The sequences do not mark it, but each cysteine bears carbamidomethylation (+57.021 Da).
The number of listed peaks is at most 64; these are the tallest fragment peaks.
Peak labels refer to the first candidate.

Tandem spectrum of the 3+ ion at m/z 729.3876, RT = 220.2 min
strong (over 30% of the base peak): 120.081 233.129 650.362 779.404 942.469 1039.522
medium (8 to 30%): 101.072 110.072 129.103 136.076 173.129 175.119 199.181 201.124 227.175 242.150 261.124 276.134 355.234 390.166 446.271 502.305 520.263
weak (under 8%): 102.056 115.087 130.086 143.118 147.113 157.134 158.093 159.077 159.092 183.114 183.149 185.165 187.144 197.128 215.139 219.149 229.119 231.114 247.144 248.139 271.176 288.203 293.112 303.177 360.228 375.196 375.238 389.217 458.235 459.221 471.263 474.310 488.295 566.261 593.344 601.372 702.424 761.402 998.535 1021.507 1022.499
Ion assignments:
y1 175.119
y2 288.203
y3 375.238
y4 446.271
y5 593.344
y6 650.362
y7 779.404
y8 942.469
y9 1039.522
y9^2+ 520.263
b2 227.175
b3 355.234
b4 502.305
b5 601.372
b6 702.424
y1-17 158.093
y2-17 271.176
y7-18 761.402
y9-18 1021.507
y9-17 1022.499
a2 199.181
a4 474.310
int TG 159.077
int VT-28 173.129
int VT-18 183.114
int VT 201.124
int FV-28 219.149
int PY-28 233.129
int LQ 242.150
int FV 247.144
int QF-28 248.139
int PY 261.124
int QF 276.134
int YE 293.112
int LQF 389.217
int PYE 390.166
imm. Q 101.072
imm. E 102.056
imm. F 120.081
imm. Y 136.076
Suggested sequence: LLQFVTGTSSIPYEGFASLR - 99%
Calculated mass: 2185.1419 Da; Intensity explained: 84%; Backbone bonds with an ion: 14 of 19; Organism: Homo sapiens; Precursor neutral mass: 2185.141 Da; Stretches of unproven order: G7-I11

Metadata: The material is from Homo sapiens. Sample conditions: strain: HUVEC (primary human umbilical vein endothelial cells); material: endothelial cells; treatment: interleukin 1-beta; extract: cytoplasmic fraction; method: Q Exactive, data-dependent acquisition, label-free. The enzyme used for digestion was trypsin. For these spectra the fragmentation method was HCD.